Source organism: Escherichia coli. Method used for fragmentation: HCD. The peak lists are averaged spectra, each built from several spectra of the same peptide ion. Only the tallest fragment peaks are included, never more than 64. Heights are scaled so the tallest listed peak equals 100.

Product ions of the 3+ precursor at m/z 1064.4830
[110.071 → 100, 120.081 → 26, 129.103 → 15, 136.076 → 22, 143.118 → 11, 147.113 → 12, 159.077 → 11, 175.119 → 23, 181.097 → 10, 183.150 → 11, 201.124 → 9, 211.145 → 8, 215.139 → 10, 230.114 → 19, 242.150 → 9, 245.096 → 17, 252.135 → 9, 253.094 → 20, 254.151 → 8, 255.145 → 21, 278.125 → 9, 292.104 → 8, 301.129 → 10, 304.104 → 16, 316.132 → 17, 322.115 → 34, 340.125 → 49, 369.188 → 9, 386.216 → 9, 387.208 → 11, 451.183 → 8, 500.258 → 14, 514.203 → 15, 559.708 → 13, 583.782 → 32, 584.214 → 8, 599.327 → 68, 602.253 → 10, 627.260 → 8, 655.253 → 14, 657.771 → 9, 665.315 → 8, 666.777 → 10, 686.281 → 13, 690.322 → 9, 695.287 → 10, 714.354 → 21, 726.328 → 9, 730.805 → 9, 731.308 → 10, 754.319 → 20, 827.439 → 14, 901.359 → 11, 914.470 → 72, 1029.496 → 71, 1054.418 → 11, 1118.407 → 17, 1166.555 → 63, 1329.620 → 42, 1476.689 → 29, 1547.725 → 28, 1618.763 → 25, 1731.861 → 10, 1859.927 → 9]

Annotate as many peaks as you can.
175.12: y1
386.22: y3
500.26: y4
599.33: y5
714.35: y6
827.44: y7
914.47: y8
1029.50: y9
1166.56: y10
583.78: y10++
1329.62: y11
665.32: y11++
1476.69: y12
1547.73: y13
1618.76: y14
1731.86: y15
340.13: b3
584.21: b5
655.25: b6
754.32: b7
901.36: b8
451.18: b8++
1118.41: b10
559.71: b10++
666.78: b12++
695.29: b13++
730.81: b14++
255.15: y2-NH3
369.19: y3-NH3
322.12: b3-H2O
690.32: b7-CH4SO
1054.42: b10-CH4SO
657.77: b12-H2O++
686.28: b13-H2O++
627.26: a6
726.33: a7
159.08: internal-TG
201.12: internal-SL
215.14: internal-IT
230.11: internal-TGA
242.15: internal-GAL
245.10: internal-PM[+15.9949]
253.09: internal-HD
301.13: internal-YH
316.13: internal-PM[+15.9949]A
110.07: Imm-H
120.08: Imm-F
136.08: Imm-Y
731.31: b14++ isotope

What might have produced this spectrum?
DSHPM[+15.9949]AVM[+15.9949]C[+57.0215]GITGALAAFYHDSLDVNNPR 99%

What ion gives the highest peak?
That's Imm-H at m/z 110.071, in other words the immonium ion of histidine.

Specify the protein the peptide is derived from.
Citrate synthase (gltA, P0ABH7), residues 128 to 156.

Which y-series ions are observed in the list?
y1, y3, y4, y5, y6, y7, y8, y9, y10, y11, y12, y13, y14 and y15.